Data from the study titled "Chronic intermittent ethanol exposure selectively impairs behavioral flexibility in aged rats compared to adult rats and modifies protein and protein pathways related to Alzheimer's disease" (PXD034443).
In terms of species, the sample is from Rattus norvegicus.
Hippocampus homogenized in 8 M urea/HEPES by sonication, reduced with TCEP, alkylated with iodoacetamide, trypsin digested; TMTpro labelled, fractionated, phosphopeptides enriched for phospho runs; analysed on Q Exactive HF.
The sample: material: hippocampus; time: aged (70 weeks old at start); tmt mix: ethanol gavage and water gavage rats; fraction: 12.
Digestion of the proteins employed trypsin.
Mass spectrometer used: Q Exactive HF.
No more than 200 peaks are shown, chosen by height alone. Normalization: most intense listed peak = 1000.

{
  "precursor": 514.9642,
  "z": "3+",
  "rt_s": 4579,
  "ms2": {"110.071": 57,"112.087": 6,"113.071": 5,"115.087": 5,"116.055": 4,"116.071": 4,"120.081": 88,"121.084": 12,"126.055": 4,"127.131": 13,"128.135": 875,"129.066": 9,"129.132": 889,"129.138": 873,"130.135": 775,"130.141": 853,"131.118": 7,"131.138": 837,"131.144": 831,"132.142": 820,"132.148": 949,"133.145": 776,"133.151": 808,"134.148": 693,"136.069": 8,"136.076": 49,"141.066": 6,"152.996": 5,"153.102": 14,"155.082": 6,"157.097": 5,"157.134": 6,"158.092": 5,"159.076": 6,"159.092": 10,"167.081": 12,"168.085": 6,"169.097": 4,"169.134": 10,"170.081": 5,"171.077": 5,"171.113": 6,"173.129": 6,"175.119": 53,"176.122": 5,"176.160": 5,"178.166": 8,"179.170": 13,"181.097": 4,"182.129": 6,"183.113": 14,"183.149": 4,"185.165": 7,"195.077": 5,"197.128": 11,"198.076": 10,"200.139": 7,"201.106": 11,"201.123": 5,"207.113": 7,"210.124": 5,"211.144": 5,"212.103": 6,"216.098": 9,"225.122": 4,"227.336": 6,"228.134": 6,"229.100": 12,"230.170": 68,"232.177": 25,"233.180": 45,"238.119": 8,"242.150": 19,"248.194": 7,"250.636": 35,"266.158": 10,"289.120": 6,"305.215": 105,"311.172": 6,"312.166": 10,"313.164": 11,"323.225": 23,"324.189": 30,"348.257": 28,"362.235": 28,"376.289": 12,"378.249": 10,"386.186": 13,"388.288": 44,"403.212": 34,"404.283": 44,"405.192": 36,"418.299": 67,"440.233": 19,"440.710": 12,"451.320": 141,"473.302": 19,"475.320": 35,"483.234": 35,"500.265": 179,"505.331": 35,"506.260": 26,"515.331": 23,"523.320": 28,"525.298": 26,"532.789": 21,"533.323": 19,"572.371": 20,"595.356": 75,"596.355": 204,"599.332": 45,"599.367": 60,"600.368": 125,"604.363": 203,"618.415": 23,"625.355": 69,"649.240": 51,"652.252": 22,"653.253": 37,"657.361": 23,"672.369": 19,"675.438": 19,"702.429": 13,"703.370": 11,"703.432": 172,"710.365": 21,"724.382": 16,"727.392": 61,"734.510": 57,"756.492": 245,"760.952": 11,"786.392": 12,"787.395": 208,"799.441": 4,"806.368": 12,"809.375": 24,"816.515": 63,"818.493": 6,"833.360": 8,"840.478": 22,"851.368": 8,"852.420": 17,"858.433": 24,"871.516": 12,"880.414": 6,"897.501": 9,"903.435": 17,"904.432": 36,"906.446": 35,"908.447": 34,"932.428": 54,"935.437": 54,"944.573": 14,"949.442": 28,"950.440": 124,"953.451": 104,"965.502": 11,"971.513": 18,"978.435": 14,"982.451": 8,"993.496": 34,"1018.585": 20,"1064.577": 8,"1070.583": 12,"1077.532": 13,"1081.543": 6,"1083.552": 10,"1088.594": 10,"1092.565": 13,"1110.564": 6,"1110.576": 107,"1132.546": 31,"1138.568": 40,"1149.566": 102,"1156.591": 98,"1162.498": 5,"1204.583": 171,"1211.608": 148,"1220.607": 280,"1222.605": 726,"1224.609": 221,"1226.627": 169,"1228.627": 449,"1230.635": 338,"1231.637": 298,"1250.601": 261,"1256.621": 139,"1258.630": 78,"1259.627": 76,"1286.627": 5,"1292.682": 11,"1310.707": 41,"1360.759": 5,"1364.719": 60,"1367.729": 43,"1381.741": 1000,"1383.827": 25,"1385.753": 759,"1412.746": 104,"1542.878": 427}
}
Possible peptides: not identified
Precursor neutral mass: 1541.871 Da